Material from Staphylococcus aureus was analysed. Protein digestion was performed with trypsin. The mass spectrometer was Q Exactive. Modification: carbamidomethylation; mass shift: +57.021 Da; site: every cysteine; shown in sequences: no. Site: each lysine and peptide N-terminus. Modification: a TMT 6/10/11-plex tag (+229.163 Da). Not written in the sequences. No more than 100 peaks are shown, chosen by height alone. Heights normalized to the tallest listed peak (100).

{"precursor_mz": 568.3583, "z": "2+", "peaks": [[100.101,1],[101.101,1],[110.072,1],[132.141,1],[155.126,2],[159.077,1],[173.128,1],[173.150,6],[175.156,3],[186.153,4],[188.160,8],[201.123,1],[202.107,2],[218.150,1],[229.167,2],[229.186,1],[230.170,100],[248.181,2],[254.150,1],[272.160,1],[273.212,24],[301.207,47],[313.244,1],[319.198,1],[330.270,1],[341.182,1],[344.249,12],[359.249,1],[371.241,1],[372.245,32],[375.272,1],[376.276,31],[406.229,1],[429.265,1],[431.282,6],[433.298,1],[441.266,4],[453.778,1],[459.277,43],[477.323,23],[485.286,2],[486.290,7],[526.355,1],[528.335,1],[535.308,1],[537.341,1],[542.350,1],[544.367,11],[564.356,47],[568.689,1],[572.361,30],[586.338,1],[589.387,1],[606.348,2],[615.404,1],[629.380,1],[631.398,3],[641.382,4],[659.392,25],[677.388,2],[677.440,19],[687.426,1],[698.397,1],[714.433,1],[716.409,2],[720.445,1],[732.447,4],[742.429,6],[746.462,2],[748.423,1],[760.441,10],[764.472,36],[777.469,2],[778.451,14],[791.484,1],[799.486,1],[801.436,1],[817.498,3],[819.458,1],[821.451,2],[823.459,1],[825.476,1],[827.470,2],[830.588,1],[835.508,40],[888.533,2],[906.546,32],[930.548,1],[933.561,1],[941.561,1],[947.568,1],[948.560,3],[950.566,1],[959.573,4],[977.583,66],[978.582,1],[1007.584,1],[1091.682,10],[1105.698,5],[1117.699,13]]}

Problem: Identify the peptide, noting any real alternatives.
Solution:
1. AASLSTK | 99%

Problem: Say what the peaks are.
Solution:
ion	m/z
y1 +K	376.276
y2 +T	477.323
y3 +S	564.356
y4 +L	677.440
y5 +S	764.472
y6 +A	835.508
b1 +A	301.207
b2 +A	372.245
b3 +S	459.277
b4 +L	572.361
b5 +S	659.392
b6 +T	760.441
y1-NH3	359.249
y5-H2O	746.462
y6-H2O	817.498
b3-H2O	441.266
b5-H2O	641.382
b6-H2O	742.429
a1	273.212
a2	344.249
a3	431.282
a4	544.367
a5	631.398
a6	732.447
internal-AS	159.077
internal-SL-CO	173.128
internal-SL	201.123
internal-ASL-H2O	254.150
internal-ASL	272.160
cleaved tag	230.170

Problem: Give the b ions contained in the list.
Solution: b1, b2, b3, b4, b5 and b6.

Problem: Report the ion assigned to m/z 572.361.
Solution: Ion: b4. m/z: 572.361. Corresponds to the first 4 residues (AASL), charge 1+.